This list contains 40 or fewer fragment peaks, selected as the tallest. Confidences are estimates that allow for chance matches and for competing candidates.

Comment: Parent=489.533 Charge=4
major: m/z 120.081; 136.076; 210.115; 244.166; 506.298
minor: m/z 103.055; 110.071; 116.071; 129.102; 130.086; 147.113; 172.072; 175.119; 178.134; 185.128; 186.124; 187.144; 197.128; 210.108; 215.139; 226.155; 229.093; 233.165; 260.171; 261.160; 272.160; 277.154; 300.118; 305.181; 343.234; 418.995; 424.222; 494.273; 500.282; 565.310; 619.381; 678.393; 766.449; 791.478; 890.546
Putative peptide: LTALHAALVNGGAFLYVPK - almost certain, 99%
Molecular formula: C93H147N23O23
Bonds covered: 10 of 18
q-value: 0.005
Source protein: Iron-sulfur cluster assembly protein SufD (sufD, O32165)
Stretches of unproven order: L1-T2, A3-A7, N10-A13
Fragment matches: 147.113 is y1, 244.166 is y2, 343.234 is y3, 506.298 is y4, 619.381 is y5, 766.449 is y6, 215.139 is b2, 678.393 is b7, 791.478 is b8, 890.546 is b9, 129.102 is y1-H2O, 130.086 is y1-NH3, 226.155 is y2-H2O, 197.128 is b2-H2O, 187.144 is a2, 172.072 is internal NG, 185.128 is internal AL, 229.093 is internal NGG, 233.165 is internal FL-CO, 261.160 is internal FL, 277.154 is internal LY, 424.222 is internal FLY, 110.071 is immonium H, 120.081 is immonium F, 136.076 is immonium Y

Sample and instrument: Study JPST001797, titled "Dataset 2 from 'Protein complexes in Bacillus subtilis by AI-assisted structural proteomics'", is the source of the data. The sample derives from Bacillus subtilis subsp. subtilis str. 168. Whole-cell crosslinking mass spectrometry maps protein-protein interactions in Bacillus subtilis. Cells were crosslinked in suspension with the cleavable crosslinker DSSO, lysed, and this dataset covers the cell debris (insoluble) proteome, digested, enriched and fractionated by strong cation exchange and peptide size exclusion chromatography. Interactions were used to validate AlphaFold-Multimer structural models. Proteins were proteolysed with trypsin. What were the spectra measured on? Q Exactive HF.